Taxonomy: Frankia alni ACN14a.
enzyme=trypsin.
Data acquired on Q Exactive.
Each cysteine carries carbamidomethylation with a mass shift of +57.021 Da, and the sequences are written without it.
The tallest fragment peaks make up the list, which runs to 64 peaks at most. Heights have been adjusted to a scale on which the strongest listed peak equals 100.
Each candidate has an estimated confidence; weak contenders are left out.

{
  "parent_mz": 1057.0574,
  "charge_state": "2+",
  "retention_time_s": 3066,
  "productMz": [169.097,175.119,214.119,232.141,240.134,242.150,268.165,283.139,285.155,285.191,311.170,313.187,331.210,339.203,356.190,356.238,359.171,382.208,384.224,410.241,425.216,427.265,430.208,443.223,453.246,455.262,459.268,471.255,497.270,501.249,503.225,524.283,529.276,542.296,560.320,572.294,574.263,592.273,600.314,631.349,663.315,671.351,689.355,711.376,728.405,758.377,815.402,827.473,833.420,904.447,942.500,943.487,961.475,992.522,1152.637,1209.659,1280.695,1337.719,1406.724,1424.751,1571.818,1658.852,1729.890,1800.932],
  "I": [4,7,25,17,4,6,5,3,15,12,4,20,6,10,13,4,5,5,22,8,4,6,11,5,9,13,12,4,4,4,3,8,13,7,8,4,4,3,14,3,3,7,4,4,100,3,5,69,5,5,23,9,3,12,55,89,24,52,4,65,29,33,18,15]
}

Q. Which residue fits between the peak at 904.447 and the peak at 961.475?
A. They sit 57.028 apart, and that matches glycine (G) (residue mass 57.021).

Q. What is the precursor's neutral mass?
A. The neutral mass is 2112.100 Da, from (m/z − 1.00728) × 2.

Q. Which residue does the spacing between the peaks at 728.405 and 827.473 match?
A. A residue mass of 99.068, that of valine (V), matches the observed gap of 99.068.

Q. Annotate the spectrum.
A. 169.10 PA internal, 175.12 y1, 214.12 b3, 232.14 y2, 242.15 AAV internal, 268.17 GPI internal, 283.14 GAGP internal, 285.16 GAVG internal, 285.19 a4, 313.19 b4, 331.21 y3, 339.20 AGPI internal, 384.22 b5, 427.27 a6, 455.26 b6, 459.27 y5, 497.27 PATGAV internal, 524.28 b7-H2O, 542.30 b7, 560.32 y6, 631.35 y7, 671.35 b8-H2O, 711.38 y8-NH3, 728.41 y8, 758.38 b9-H2O, 815.40 b10-H2O, 827.47 y9, 833.42 b10, 904.45 b11, 942.50 y10, 961.48 b12, 1152.64 y12, 1209.66 y13, 1280.70 y14, 1337.72 y15, 1424.75 y16, 1571.82 y17, 1658.85 y18, 1729.89 y19, 1800.93 y20

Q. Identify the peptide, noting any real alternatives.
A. AAAVAASFSGAGPIDVPATGAVGR (99%)

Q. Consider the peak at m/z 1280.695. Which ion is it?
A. m/z 1280.695 represents y14, namely the last 14 residues (AGPIDVPATGAVGR), charge 1+.

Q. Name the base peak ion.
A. At m/z 728.405 the ion is y8, which denotes the last 8 residues (PATGAVGR), charge 1+.

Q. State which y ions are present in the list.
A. y1, y2, y3, y5, y6, y7, y8, y9, y10, y12, y13, y14, y15, y16, y17, y18, y19 and y20.

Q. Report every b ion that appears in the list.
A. b3, b4, b5, b6, b7, b10, b11 and b12.